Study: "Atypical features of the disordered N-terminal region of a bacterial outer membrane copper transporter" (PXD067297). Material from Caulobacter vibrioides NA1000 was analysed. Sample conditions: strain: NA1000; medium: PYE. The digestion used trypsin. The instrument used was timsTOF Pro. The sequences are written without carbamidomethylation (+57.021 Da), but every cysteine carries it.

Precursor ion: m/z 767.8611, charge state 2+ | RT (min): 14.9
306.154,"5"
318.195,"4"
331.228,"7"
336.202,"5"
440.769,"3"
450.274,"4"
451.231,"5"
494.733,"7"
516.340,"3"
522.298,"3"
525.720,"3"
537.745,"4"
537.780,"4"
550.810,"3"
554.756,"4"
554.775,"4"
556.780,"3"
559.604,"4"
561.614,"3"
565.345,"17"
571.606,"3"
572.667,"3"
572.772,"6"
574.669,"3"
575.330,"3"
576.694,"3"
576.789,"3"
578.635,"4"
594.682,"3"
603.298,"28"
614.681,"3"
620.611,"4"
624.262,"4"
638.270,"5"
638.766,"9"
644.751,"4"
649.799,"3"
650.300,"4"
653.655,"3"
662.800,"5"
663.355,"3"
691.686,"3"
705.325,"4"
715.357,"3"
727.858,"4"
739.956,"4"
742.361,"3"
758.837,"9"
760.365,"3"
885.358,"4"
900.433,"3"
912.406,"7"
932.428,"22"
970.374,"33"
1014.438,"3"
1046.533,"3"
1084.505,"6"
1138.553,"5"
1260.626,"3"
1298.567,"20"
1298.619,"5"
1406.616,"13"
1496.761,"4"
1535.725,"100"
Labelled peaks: 970.374 -> b9 | 1298.567 -> y12 | 565.345 -> y5 | 912.406 -> y8 | 331.228 -> y3 | 1084.505 -> y10 | 638.270 -> b12^2 | 306.154 -> internal PHA | 451.231 -> b4 | 336.202 -> b3 | 318.195 -> b3-H2O | 650.300 -> y12^2 M+1 | 649.799 -> y12^2 | 742.361 -> b7-H2O | 760.365 -> b7
Ranked matches:
1. HVVDATHGDPHALK + a potassium ion in place of a proton (+37.956 Da) (site open) [very likely]
Source protein: Glutamyl endopeptidase (sspA, P0C1U8) | Location: 119-132 | Observed mass: 1533.708 Da